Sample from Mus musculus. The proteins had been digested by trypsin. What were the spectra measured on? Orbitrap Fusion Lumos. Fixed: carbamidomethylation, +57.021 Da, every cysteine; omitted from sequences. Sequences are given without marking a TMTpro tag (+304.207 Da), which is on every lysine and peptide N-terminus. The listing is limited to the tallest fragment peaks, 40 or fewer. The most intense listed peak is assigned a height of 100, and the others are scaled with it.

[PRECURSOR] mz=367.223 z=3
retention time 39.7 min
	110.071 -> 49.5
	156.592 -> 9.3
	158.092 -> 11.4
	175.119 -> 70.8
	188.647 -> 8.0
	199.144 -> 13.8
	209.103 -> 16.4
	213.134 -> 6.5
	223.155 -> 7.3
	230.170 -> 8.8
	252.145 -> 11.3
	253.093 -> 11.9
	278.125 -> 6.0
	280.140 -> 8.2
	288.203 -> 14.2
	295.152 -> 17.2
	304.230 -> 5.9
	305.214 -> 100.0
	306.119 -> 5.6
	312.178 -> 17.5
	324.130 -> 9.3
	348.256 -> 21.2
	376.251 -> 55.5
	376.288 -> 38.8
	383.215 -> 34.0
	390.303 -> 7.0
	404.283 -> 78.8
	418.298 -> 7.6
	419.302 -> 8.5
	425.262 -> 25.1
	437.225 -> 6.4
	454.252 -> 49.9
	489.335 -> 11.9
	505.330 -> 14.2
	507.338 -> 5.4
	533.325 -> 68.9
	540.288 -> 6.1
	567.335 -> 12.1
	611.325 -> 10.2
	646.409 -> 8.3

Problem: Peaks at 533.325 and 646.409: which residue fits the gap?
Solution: The gap equals 113.084 and corresponds to leucine or isoleucine (L/I), which has a residue mass of 113.084.

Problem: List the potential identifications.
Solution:
1. VELAAHR: 99%

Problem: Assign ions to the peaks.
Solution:
175.12	y1
312.18	y2
156.59	y2^2+
383.22	y3
454.25	y4
567.34	y5
404.28	b1
533.33	b2
646.41	b3
158.09	y1-NH3
295.15	y2-NH3
437.23	y4-NH3
376.29	a1
505.33	a2
209.10	int. AH
280.14	int. AAH
110.07	imm(H)
305.21	tag ion

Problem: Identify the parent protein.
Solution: Sulfhydryl oxidase 2 (Qsox2, Q3TMX7), residues 331 to 337.

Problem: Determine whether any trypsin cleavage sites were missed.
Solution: None present.

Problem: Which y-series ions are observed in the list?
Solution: y1, y2, y3, y4 and y5.

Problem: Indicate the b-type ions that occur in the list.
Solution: b1, b2 and b3.